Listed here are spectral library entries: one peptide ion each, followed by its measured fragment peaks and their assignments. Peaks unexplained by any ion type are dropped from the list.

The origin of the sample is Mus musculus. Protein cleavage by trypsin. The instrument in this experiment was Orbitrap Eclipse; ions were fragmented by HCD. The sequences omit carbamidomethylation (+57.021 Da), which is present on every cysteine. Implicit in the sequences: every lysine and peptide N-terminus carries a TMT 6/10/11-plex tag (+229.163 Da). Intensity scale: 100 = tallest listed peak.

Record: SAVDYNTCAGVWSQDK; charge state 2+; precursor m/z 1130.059
136.076 -> I=4 (immonium Y)
159.092 -> I=5 (immonium W)
216.098 -> I=3 (int NT)
230.170 -> I=100 (tag ion)
289.096 -> I=4 (int CAG)
289.207 -> I=11 (a1)
317.202 -> I=30 (b1)
360.244 -> I=15 (a2)
370.228 -> I=3 (b2-H2O)
376.275 -> I=39 (y1)
388.239 -> I=34 (b2)
459.312 -> I=8 (a3)
487.307 -> I=14 (b3)
491.302 -> I=6 (y2)
602.334 -> I=50 (b4)
619.361 -> I=3 (y3)
706.392 -> I=6 (y4)
737.401 -> I=3 (a5)
765.397 -> I=7 (b5)
879.438 -> I=8 (b6)
892.470 -> I=4 (y5)
980.487 -> I=3 (b7)
Confidence in the match: near certain